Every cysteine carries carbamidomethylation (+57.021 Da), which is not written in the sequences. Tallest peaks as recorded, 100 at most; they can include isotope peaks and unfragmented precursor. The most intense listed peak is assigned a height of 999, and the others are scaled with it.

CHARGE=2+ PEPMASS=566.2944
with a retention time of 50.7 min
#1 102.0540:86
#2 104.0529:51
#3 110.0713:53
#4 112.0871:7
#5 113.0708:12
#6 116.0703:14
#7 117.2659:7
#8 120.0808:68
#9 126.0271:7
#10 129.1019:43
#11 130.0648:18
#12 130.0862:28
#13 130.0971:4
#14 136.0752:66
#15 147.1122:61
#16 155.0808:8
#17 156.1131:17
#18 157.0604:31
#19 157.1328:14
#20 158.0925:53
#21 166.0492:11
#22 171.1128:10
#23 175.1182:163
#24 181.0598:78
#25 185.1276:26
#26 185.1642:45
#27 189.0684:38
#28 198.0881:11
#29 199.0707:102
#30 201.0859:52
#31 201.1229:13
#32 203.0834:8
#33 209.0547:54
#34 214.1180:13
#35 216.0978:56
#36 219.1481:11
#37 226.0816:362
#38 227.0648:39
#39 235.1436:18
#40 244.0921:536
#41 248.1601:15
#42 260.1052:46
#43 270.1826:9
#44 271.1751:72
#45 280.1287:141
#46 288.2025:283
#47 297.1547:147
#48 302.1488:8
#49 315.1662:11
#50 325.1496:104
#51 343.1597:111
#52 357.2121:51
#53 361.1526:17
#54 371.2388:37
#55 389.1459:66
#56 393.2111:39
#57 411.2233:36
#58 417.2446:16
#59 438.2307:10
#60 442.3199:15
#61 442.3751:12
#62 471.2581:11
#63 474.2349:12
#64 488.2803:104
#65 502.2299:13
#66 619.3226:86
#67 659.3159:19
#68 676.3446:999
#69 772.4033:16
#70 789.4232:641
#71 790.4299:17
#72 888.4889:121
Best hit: ENVIGMAEIR, 99%
Calculated mass: 1130.5754 Da
Precursor mass error: -1.0 ppm
Share of listed intensity explained: 76%
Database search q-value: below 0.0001
Protein match: Translation initiation factor IF-2 (infB, A0AA87TFZ0)
Protein positions: 786-795
Residues whose order the peaks leave open: E1-N2
Annotated peaks:
y6: 676.3446
y7: 789.4232
b2: 244.0921
b2-H2O: 226.0816
y2: 288.2025
y1: 175.1182
y8: 888.4889
b3: 343.1597
b3-H2O: 325.1496
y4: 488.2803
a1: 102.0540
y5: 619.3226
y2-NH3: 271.1751
internal-GMAE: 389.1459
a2: 216.0978
y1-NH3: 158.0925
internal-AE: 201.0859
immonium M: 104.0529
internal-GMA: 260.1052
b2-NH3: 227.0648
internal-GM: 189.0684
y6-NH3: 659.3159
y7 isotope: 790.4299
y7-NH3: 772.4033
y3: 417.2446
internal-NV: 214.1180
y4-NH3: 471.2581
a3: 315.1662
b4-H2O: 438.2307
internal-IG: 171.1128
internal-VIG: 270.1826
internal-MA: 203.0834
immonium R-NH3: 112.0871

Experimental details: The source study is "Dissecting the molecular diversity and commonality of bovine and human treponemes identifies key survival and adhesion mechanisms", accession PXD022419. Conditions of this sample: material: cell pellet. The protease used was trypsin. Acquisition instrument: Q Exactive.